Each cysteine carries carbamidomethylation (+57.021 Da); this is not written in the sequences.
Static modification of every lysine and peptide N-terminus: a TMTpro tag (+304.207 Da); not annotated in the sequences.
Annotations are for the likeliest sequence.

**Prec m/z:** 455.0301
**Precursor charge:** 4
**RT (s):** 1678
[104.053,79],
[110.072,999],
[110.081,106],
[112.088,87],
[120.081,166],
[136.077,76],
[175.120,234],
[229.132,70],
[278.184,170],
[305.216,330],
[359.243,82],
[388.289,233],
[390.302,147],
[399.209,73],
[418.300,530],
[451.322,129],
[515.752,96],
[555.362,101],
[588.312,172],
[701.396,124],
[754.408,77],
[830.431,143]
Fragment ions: 110.072 [imm. H]; 112.088 [imm. R-NH3]; 175.120 [y1]; 229.132 [y2-NH3]; 278.184 [b2 2+]; 305.216 [intact tag]; 359.243 [y3]; 390.302 [a1]; 418.300 [b1]; 555.362 [b2]; 588.312 [y5]; 701.396 [y6]; 830.431 [y7]
Proposed peptide: IHKELNDLAR, probability 0.99
Formula: C68[13C]14H139N19[15N]4O22; Error: +5.3 ppm; Source protein: Ubiquitin-conjugating enzyme E2 D2 (Ube2d2, P62838); Order not shown by the fragments: N6-D7, L8-A9

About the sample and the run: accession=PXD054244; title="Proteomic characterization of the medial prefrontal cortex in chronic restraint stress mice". Species of origin: Mus musculus. Protein digestion was performed with trypsin. Instrument for these spectra: Orbitrap Fusion Lumos.